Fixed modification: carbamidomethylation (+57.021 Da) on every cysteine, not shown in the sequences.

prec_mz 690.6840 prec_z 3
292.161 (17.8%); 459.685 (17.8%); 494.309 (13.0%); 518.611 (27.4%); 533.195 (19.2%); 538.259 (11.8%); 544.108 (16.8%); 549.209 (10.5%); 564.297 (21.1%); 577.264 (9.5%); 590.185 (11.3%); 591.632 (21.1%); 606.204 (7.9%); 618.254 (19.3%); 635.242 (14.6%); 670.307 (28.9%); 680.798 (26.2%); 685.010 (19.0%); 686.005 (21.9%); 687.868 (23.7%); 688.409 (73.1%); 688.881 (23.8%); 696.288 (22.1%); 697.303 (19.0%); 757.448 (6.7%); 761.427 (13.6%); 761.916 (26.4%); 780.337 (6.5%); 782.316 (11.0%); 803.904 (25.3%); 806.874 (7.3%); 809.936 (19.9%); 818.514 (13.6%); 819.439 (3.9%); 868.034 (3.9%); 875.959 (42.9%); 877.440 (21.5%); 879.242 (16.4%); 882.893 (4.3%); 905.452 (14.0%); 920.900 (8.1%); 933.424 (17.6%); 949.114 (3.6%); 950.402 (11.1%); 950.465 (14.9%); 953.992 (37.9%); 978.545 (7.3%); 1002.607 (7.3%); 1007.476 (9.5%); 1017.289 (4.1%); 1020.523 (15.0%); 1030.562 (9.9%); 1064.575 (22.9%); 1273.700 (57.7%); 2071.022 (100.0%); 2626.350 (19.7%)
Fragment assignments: 494.309: y4, 688.409: y6 +PP, 1273.700: y11, 687.868: y12++ +T, 761.427: y13++ +F, 875.959: y15++ +DN, 953.992: y17++ +GV, 696.288: b6, 1007.476: b9 +TPI, 809.936: y14-NH3++, 905.452: b16-NH3++, 292.161: a3, 685.010: parent-NH3+++
Interpretation: YGVDNFTPISCKPPHLPK (prob. 0.90)
Chemical formula: C95H144N24O26S
Monoisotopic mass: 2069.0404 Da
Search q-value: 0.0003
Protein match: EF-hand domain-containing family member C2 (Efhc2, Q9D485)
Protein positions: 368-385
Residues the ladder does not order: G2-V3, D4-N5, P8-I9, S10-K12, H15-K18

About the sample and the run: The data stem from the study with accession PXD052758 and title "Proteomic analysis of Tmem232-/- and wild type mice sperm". Sampled organism(s): Mus musculus. Enzyme: trypsin. Instrument used: timsTOF Pro. Fragment m/z values are singly charged equivalents where a charge could be assigned, and as recorded otherwise.